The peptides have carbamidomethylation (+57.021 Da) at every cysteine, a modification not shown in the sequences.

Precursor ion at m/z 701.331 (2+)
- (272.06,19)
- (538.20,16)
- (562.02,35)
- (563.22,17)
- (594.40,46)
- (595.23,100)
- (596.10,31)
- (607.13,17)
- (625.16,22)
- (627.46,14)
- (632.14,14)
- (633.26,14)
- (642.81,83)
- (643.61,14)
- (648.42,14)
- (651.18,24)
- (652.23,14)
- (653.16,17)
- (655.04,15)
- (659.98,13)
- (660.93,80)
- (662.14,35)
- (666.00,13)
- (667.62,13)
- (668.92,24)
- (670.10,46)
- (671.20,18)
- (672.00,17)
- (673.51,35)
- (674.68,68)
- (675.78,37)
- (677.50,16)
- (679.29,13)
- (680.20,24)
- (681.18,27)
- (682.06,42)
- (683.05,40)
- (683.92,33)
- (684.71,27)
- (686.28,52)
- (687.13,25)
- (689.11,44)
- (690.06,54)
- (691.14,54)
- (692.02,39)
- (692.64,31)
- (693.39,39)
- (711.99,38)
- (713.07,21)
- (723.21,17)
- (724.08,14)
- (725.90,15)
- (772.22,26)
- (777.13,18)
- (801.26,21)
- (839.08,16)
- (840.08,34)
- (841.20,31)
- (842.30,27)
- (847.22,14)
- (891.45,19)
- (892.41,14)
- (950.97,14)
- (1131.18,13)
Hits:
#1 VDSFIQSSGEYAV (probable, 90%)
Modified residues: none
Elemental formula: C62H92N14O23
Intensity explained: 15%
Bond coverage: 4 of 12
Neutral mass: 1400.647 Da
Explained peaks: 538.20 [y(5)] | 562.02 [b(5)] | 563.22 [b(5) M+1] | 625.16 [y(6)] | 690.06 [b(6)] | 711.99 [y(7)] | 713.07 [y(7) M+1] | 777.13 [b(7)] | 840.08 [y(8)] | 847.22 [b(8)-NH3]

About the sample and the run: Proteolytic enzyme: trypsin. Method used for fragmentation: CID. Expect fragment mass errors of up to 0.5 m/z.